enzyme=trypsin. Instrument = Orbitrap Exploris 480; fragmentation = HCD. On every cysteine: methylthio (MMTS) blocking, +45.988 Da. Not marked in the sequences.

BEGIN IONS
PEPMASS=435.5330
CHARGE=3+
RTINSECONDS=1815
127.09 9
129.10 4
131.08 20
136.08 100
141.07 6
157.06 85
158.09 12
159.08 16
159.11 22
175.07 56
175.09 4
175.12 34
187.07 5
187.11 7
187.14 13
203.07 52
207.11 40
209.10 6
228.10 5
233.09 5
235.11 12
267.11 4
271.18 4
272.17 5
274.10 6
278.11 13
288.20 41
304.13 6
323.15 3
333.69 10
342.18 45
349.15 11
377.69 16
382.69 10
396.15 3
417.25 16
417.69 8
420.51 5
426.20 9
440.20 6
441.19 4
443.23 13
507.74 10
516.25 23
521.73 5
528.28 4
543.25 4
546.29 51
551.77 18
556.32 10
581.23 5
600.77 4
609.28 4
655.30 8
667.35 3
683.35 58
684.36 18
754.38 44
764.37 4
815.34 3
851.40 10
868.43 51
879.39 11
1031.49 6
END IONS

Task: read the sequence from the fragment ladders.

Precursor m/z = 435.5330, charge = 3+, neutral mass = 1303.577 Da.

From the C-terminus, the y series, with water plus one proton (19.018) as its origin:
y1 175.12: +156.10 = R
y2 288.20: +113.08 = L/I
y3 417.25: +129.05 = E
y4 546.29: +129.04 = E
y5 683.35: +137.06 = H
y6 754.38: +71.03 = A
y7 868.43: +114.05 = N
y8 1031.49: +163.06 = Y
From the last y ion to the whole peptide (MH+): 273.09 = a gap that fits S + W (order open)

The b ions, taken from the N-terminus, build up from a proton (1.007):
b2 203.07: +202.06 = a gap that fits A + M, or D + S (order open)
b3 274.10: +71.03 = A

Partial sequence: <202.06>AYNAHEELR. Mass does not tell L from I, so L stands for either.

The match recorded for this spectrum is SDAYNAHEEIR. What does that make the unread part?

The gap of 202.06 is SD, calculated 202.059.
The peptide's calculated mass is 1303.579 Da.

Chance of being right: 99%
Peak assignments: 136.08 = imm Y, 158.09 = y1-NH3+, 159.08 = int(DA-CO), 175.07 = a2+, 175.12 = y1+, 187.07 = int(DA), 203.07 = b2+, 207.11 = int(AY-CO), 209.10 = int(AH), 235.11 = int(AY), 267.11 = int(HE), 271.18 = y2-NH3+, 274.10 = b3+, 278.11 = int(YN), 288.20 = y2+, 323.15 = int(NAH), 342.18 = y5++, 349.15 = int(AYN), 377.69 = y6++, 396.15 = int(HEE), 417.25 = y3+, 426.20 = y7-NH3++, 507.74 = y8-NH3++, 516.25 = y8++, 528.28 = y4-H2O+, 543.25 = y9-NH3++, 546.29 = y4+, 551.77 = y9++, 600.77 = y10-NH3++, 609.28 = y10++, 683.35 = y5+, 754.38 = y6+, 851.40 = y7-NH3+, 868.43 = y7+, 1031.49 = y8+